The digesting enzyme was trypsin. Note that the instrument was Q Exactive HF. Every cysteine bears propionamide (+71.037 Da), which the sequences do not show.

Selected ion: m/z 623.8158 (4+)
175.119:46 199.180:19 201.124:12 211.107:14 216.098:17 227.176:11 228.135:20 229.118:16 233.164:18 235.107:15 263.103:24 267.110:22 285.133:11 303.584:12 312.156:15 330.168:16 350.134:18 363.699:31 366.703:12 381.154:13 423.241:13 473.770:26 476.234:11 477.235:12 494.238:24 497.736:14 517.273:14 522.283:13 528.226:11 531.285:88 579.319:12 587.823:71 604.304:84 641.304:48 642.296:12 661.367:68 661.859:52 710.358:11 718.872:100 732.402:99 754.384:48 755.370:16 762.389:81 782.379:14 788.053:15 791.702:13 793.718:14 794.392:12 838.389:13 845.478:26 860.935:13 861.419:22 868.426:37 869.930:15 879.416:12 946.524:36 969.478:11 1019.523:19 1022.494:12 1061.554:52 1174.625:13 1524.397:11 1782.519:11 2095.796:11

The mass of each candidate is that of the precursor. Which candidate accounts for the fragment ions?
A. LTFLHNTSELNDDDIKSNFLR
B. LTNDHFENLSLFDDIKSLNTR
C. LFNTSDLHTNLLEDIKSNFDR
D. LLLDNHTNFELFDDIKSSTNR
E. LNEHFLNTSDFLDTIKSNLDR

(E)
The b and y ion matches total 3 for A, 7 for B, 2 for C, 4 for D and 24 for E.

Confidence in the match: firm, 99%
Fragment ions:
m/z 718.872: y12++
m/z 732.402: y6
m/z 531.285: y9++
m/z 604.304: y5
m/z 762.389: y13++
m/z 587.823: y10++
m/z 661.367: y11++
m/z 1061.554: y9
m/z 641.304: b5
m/z 754.384: b6
m/z 175.119: y1
m/z 868.426: b7
m/z 946.524: y8
m/z 845.478: y7
m/z 473.770: y8++
m/z 494.238: b4
m/z 263.103: internal-DF
m/z 861.419: y15-NH3++
m/z 267.110: internal-EH
m/z 228.135: b2
m/z 350.134: internal-SDF
m/z 216.098: internal-NT
m/z 229.118: internal-LD
m/z 330.168: internal-LDT
m/z 235.107: internal-DF-CO
m/z 312.156: b5-H2O++
m/z 869.930: y15++
m/z 793.718: y20+++
m/z 517.273: y4
m/z 211.107: b2-NH3
m/z 423.241: y7++
m/z 522.283: y9-H2O++
m/z 381.154: internal-NEH
m/z 1174.625: y10
m/z 860.935: y15-H2O++
m/z 477.235: internal-FLDT
m/z 366.703: y6++
m/z 579.319: y10-NH3++
m/z 201.124: internal-LD-CO
m/z 285.133: internal-HF
m/z 969.478: b8
m/z 476.234: b4-H2O
m/z 710.358: y12-NH3++